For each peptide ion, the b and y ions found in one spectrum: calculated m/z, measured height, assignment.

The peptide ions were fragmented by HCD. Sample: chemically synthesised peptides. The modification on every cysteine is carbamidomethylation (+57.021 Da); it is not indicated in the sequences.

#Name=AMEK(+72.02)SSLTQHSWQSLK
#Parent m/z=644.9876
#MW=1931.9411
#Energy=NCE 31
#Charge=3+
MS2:
147.113;564 (y(1)), 203.085;823 (b(2)),
260.197;171 (y(2)), 332.127;154 (b(3)),
347.229;275 (y(3)), 410.199;35 (b(7)++),
443.233;124 (y(7)++), 475.287;86 (y(4)),
532.244;121 (b(4)), 557.786;300 (y(9)++),
614.328;183 (y(10)++), 657.844;348 (y(11)++),
661.367;159 (y(5)), 701.360;999 (y(12)++),
706.308;14 (b(6)), 748.399;382 (y(6)),
801.418;348 (y(13)++), 865.939;529 (y(14)++),
885.458;281 (y(7)), 893.925;15 (b(15)++),
931.459;54 (y(15)++), 1013.516;98 (y(8)),
1114.564;264 (y(9)), 1227.648;78 (y(10)),
1314.680;66 (y(11)), 1401.712;112 (y(12))
//

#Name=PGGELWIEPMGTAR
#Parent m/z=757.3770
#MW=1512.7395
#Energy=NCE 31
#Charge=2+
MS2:
155.081;165 (b(2)), 175.119;220 (y(1)),
212.103;999 (b(3)), 246.156;16 (y(2)),
341.146;713 (b(4)), 347.204;3 (y(3)),
381.184;14 (y(7)++), 404.225;35 (y(4)),
454.230;316 (b(5)), 632.318;647 (y(6)),
640.309;234 (b(6)), 753.393;110 (b(7)),
761.361;643 (y(7)), 874.445;573 (y(8)),
882.436;60 (b(8)), 979.488;21 (b(9)),
1060.524;719 (y(9)), 1173.609;187 (y(10)),
1302.651;11 (y(11)), 1359.673;47 (y(12)),
1416.694;90 (y(13))
//

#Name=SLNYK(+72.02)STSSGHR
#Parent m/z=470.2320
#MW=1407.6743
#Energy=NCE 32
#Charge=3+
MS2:
156.593;12 (y(2)++), 175.119;272 (y(1)),
185.103;24 (y(3)++), 201.123;573 (b(2)),
228.619;69 (y(4)++), 272.135;92 (y(5)++),
312.178;72 (y(2)), 315.166;142 (b(3)),
322.659;37 (y(6)++), 339.676;15 (b(5)++),
366.175;94 (y(7)++), 369.199;207 (y(3)),
456.231;364 (y(4)), 466.233;276 (y(8)++),
478.230;416 (b(4)), 520.748;8 (b(9)++),
543.263;492 (y(5)), 547.765;223 (y(9)++),
549.259;4 (b(10)++), 604.786;272 (y(10)++),
617.789;1 (b(11)++), 644.311;335 (y(6)),
661.328;37 (y(11)++), 678.346;37 (b(5)),
731.343;999 (y(7)), 765.378;12 (b(6)),
866.425;1 (b(7)), 931.459;366 (y(8)),
1094.522;11 (y(9)), 1208.565;1 (y(10))
//

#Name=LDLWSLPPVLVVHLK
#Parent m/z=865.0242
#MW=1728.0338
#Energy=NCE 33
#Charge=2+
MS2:
147.113;212 (y(1)), 229.118;331 (b(2)),
260.197;57 (y(2)), 342.202;219 (b(3)),
397.256;152 (y(3)), 496.324;60 (y(4)),
615.314;79 (b(5)), 904.598;117 (y(8)),
1001.651;999 (y(9)), 1114.735;126 (y(10)),
1201.767;176 (y(11))
//

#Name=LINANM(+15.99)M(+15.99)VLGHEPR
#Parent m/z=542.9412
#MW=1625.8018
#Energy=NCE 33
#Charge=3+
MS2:
175.119;130 (y(1)), 227.175;485 (b(2)),
269.640;20 (y(4)++), 272.172;999 (y(2)),
298.151;29 (y(5)++), 341.218;129 (b(3)),
354.693;32 (y(6)++), 401.214;201 (y(3)),
404.227;30 (y(7)++), 412.255;18 (b(4)),
477.745;55 (y(8)++), 538.273;177 (y(4)),
551.263;106 (y(9)++), 595.295;884 (y(5)),
608.284;212 (y(10)++), 643.803;138 (y(11)++),
673.334;22 (b(6)), 700.824;329 (y(12)++),
708.379;719 (y(6)), 757.366;45 (y(13)++),
807.447;381 (y(7)), 954.483;153 (y(8)),
1101.518;73 (y(9)), 1215.561;36 (y(10))
//

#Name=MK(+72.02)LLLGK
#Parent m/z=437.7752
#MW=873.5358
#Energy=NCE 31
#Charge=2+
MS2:
147.113;364 (y(1)), 204.134;673 (y(2)),
317.218;572 (y(3)), 332.164;614 (b(2)),
372.255;80 (y(6)++), 430.302;319 (y(4)),
445.248;360 (b(3)), 543.386;999 (y(5)),
558.332;127 (b(4)), 671.416;17 (b(5)),
728.438;14 (b(6)), 743.503;546 (y(6))
//